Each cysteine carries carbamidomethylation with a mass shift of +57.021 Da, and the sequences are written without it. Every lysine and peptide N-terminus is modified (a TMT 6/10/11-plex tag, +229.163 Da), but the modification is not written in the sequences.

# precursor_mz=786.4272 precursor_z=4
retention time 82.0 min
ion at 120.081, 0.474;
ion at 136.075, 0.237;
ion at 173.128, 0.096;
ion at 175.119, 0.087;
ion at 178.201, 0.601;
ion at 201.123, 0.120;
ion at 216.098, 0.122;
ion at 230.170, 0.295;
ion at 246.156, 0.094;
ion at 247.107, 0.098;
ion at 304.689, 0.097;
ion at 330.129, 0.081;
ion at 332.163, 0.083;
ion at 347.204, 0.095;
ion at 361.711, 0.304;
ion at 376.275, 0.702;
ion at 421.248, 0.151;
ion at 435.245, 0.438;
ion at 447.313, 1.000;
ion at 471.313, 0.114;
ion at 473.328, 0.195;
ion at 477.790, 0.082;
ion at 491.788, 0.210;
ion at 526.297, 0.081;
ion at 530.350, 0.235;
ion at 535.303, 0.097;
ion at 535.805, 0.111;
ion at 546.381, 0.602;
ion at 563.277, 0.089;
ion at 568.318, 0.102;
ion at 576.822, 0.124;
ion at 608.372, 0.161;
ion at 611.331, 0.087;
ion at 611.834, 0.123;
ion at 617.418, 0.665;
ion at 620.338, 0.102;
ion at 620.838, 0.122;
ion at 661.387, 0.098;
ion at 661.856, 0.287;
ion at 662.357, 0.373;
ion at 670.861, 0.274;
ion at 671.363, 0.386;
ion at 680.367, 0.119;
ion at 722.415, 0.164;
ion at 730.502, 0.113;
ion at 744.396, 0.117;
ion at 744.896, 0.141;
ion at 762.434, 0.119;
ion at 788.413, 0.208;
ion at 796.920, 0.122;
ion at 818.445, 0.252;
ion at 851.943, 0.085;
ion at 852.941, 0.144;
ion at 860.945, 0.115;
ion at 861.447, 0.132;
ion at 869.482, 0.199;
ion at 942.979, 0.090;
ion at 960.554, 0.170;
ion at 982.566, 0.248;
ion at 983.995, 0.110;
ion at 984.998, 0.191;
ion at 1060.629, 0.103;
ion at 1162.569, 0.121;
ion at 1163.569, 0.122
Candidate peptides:
#1 QIHNFISTSTFSQYTVVDDIAVAK - near certain, 99%
PTMs: only the fixed ones
Explained intensity: 67%
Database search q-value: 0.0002
Taxon: Mus musculus
Measured neutral mass: 3141.680 Da
Order not shown by the fragments: Q1-I2, T8-S12, Y14-V17
Ions assigned:
120.081	imm F
136.075	imm Y
173.128	int(IS-CO)
201.123	int(IS)
216.098	int(SQ)
230.170	cleaved tag
304.689	b3^2
330.129	int(VDD)
361.711	b4^2
376.275	y1
435.245	b5^2
447.313	y2
471.313	b2
491.788	b6^2
526.297	b7-H2O^2
535.303	b7^2
535.805	b7^2 M+1
546.381	y3
576.822	b8-H2O^2
608.372	b3
617.418	y4
620.338	b9-H2O^2
620.838	b9-H2O^2 M+1
670.861	b10-H2O^2
671.363	b10-H2O^2 M+1
722.415	b4
730.502	y5
744.396	b11-H2O^2
744.896	b11-H2O^2 M+1
796.920	b12^2
851.943	b13-H2O^2
860.945	b13^2
861.447	b13^2 M+1
869.482	b5
960.554	y7
982.566	b6
983.995	b15-H2O^2

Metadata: The sample originates from Mus musculus. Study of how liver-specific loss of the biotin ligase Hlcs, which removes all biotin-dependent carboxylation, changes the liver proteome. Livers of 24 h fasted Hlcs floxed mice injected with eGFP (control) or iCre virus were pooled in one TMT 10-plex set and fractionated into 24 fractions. Experimental condition: run type: fraction series; material: liver; genotype: Hlcs floxed; time: 24 h fasted; tmt mix: eGFP-injected control and iCre-injected Hlcs liver knockout; fraction: 10. The enzyme used for digestion was trypsin. Recorded with HCD fragmentation (instrument: Orbitrap Fusion Lumos).